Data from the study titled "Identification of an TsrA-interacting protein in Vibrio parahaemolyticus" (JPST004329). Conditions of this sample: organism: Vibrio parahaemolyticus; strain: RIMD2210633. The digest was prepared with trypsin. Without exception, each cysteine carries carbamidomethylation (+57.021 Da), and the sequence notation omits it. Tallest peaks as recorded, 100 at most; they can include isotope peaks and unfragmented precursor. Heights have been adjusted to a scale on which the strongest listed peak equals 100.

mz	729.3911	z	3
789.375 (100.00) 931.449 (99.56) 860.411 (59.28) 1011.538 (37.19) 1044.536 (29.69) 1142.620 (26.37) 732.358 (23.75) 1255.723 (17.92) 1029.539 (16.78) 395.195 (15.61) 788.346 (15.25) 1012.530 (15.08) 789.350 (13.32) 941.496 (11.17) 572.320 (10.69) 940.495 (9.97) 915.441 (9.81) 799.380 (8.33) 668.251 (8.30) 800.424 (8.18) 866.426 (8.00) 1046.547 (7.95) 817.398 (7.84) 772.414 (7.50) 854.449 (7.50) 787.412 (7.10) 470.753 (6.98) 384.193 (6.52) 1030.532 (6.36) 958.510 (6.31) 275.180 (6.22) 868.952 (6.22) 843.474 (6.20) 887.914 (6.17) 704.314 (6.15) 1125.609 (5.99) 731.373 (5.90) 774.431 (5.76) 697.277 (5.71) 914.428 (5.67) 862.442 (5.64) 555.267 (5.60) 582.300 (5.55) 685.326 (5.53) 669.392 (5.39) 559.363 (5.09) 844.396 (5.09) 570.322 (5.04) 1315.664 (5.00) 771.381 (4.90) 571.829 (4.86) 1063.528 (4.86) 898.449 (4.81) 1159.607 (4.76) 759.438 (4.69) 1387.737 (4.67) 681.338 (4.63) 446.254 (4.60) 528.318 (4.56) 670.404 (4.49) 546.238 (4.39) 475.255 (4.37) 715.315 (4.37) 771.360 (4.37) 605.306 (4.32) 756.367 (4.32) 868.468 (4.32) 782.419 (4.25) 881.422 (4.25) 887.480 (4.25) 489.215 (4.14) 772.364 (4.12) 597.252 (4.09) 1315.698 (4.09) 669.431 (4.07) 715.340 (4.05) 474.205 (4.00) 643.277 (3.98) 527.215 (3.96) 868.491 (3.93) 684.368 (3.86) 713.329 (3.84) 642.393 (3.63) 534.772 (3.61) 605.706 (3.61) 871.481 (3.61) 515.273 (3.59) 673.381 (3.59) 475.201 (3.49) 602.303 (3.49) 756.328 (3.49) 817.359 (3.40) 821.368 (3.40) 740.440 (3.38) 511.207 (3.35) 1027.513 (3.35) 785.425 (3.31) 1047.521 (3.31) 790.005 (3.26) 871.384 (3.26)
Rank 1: VILSQQMASAIIAAGQEEAQK - high, 99%
Formula: C93H160N26O32S
Monoisotopic mass: 2185.1413 Da
Precursor mass error: +4.7 ppm
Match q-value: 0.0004
Observed mass: 2185.151 Da
Peak identities:
y4 475.255
y6 732.358
y7 789.375
y7++ 395.195
y8 860.411
y9 931.449
y10 1044.536
y13 1315.698
b6 669.392
b7 800.424
b8 871.481
b9 958.510
b10 1029.539
b11 1142.620
b12 1255.723
y6-NH3 715.315
y7-H2O 771.360
y9-NH3 914.428
y10-NH3 1027.513
b7-H2O 782.419
b8-NH3 854.449
b9-H2O 940.495
b9-NH3 941.496
b10-H2O 1011.538
b11-NH3 1125.609
a8 843.474
int. SQQM 475.201
y7-H2O isotope 772.364